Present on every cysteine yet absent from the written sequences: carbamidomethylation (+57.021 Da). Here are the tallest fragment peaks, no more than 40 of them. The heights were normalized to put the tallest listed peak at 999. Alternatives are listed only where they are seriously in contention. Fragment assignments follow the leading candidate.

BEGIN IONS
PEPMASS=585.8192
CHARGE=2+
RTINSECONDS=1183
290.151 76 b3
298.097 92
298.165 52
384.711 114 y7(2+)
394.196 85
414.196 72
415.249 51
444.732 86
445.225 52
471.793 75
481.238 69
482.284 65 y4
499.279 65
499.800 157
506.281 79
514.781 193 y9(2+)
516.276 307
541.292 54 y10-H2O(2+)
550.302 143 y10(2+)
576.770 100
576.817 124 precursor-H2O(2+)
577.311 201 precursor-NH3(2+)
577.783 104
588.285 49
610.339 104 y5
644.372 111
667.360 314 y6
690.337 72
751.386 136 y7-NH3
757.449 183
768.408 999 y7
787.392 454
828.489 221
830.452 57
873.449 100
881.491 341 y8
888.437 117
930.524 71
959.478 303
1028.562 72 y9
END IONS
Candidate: AAFLTGQHGLR
ID confidence: high
Mods: none | Formula: C52H83N17O14 | Explained intensity: 48% | Backbone bonds with an ion: 7 of 10 | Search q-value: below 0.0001 | Neutral mass: 1169.624 Da | Stretches of unproven order: H8-R11

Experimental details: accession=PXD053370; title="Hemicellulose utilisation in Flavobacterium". Organism of origin: Flavobacterium sp. F52. Experimental condition: strain: DSM2064 (UW101); material: whole cells; medium: minimal A medium with xyloglucan. The peptides come from proteins digested with trypsin. Instrument | Orbitrap Fusion.